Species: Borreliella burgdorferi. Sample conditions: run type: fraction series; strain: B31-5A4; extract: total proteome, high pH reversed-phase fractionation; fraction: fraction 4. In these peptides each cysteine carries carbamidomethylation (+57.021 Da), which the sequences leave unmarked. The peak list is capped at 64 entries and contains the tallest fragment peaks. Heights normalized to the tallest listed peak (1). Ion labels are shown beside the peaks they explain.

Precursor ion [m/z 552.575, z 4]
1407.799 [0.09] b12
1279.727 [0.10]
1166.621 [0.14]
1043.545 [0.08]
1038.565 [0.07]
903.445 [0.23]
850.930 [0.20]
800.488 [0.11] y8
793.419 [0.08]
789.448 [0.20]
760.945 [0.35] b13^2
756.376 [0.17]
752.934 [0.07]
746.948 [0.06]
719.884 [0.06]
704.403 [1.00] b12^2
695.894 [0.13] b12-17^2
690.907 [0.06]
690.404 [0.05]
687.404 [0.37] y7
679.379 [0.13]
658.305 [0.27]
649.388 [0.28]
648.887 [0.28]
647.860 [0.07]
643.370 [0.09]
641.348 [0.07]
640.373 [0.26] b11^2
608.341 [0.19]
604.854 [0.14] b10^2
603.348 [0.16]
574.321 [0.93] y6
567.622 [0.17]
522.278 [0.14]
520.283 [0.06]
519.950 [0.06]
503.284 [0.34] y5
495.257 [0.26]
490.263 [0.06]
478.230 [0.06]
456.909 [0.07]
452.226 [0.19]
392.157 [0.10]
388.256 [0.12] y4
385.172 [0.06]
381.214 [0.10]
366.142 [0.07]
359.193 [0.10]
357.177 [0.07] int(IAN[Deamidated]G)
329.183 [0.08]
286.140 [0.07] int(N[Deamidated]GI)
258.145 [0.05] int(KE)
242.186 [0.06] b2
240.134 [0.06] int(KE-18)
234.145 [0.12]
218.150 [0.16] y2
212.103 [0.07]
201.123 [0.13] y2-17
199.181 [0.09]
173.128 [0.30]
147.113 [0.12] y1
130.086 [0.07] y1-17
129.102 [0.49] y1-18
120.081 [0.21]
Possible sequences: {"IKEVKRPELDAQIIAN[Deamidated]GIAK": "99%"}
Modified residues: deamidation on N16; Molecular formula: C98H171N27O30; Share of listed intensity explained: 48%; Backbone bonds with an ion: 10 of 19; Neutral mass: 2206.271 Da